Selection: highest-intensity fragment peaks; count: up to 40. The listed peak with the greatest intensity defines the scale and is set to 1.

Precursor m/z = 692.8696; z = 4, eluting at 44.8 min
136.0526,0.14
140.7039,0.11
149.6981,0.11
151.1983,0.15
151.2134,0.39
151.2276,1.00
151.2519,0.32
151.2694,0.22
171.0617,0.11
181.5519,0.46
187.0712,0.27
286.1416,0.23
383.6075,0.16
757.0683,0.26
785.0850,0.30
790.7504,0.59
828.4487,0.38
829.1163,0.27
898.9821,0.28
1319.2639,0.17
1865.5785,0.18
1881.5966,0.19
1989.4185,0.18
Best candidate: DAVITSNGTLPDKYKYIQTLRESR, uncertain
Observed mass: 2767.449 Da
Assignments: 898.9821 [y14 2+], 757.0683 [y19 3+], 790.7504 [y20 3+], 828.4487 [y21 3+], 187.0712 [b2], 286.1416 [b3]

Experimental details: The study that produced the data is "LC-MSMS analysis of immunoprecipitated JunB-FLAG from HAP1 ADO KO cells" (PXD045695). The sample was sourced from Homo sapiens. Experimental condition: strain: HAP1; material: cells; genotype: ADO knockout, transfected with JUNB-FLAG plasmid; health: chronic myelogenous leukemia derived cell line; treatment: non-targeting control siRNA; dose: 25 nM siRNA; medium: IMDM; extract: JUNB-FLAG immunoprecipitation (Flag-Trap), Arg-C digest. Spectra from Orbitrap Eclipse, fragmentation method HCD.